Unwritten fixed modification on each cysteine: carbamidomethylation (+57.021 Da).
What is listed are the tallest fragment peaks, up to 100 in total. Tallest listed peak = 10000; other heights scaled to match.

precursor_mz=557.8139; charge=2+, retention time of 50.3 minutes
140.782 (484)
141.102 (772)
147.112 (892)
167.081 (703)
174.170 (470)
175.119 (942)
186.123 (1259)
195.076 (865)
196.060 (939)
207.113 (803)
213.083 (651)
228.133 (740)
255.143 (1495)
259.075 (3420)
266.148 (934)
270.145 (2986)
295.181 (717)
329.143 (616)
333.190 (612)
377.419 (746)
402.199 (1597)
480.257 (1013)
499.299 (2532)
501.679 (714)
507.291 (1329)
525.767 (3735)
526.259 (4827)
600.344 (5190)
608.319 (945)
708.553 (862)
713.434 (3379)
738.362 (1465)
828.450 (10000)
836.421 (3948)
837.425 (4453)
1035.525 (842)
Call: GTKDITGGLPR
Reliability: 98%
Molecular formula: C47H83N15O16
Theoretical neutral mass: 1113.6142 Da
Precursor error: -0.9 ppm
Protein: DNA-directed RNA polymerase subunit beta' (rpoC, P0A8T8)
Measured neutral mass: 1113.613 Da
Peak labels:
* 175.119 = y1
* 499.299 = y5
* 600.344 = y6
* 713.434 = y7
* 828.450 = y8
* 402.199 = b4
* 255.143 = y2-17
* 270.145 = b3-17
* 228.133 = internal GGL

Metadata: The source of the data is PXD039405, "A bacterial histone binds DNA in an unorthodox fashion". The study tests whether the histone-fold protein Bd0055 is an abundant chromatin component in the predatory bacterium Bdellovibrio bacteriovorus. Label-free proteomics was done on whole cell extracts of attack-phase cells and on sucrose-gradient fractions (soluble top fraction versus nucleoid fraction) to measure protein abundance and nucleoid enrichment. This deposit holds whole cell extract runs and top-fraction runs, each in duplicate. Sample details: organism: Bdellovibrio bacteriovorus; material: cells; extract: whole cell extract; method: Q Exactive, HCD, 120 min gradient. Proteolytic enzyme: trypsin. How were the ions fragmented? By HCD.